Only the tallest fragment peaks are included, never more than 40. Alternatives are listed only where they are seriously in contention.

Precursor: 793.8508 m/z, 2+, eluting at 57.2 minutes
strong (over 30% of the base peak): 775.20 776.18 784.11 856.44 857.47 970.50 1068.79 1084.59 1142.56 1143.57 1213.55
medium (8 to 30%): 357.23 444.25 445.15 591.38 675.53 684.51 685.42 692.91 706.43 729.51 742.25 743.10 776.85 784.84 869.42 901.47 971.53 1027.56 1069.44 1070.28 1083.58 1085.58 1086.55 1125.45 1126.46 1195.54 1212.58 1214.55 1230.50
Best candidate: DSGNAGDTYDFSPLK (99%)
Modified residues: none
Formula: C68H99N17O27
Calculated mass: 1585.6896 Da
Precursor error: -1.6 ppm
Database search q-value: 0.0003
Precursor neutral mass: 1585.687 Da
Fragment assignments:
y3	357.23
y4	444.25
y5	591.38
y6	706.43
y7	869.42
y8	970.50
y10	1142.56
y11	1213.55
y13^2	692.91
b5	445.15
b12	1230.50
y11-18	1195.54
b11-18	1125.45
precursor-18^2	784.84
y8+i	971.53
b11-18+i	1126.46
y10+i	1143.57
y11+i	1214.55

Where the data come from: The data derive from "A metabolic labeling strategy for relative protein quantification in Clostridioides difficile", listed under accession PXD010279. The specimen is from Clostridioides difficile 630. Sample details: strain: 630Δerm; material: cells; extract: cytosolic protein fraction; medium: brain heart infusion (BHI) complex medium; time: late exponential phase; internal standard: 15N-labelled cells grown on 15N-CDCM. Digestion enzyme: trypsin. Mass spectrometer: LTQ Orbitrap Velos. Fragmentation method: CID. Low-resolution MS/MS; allow 0.5 m/z on fragment masses.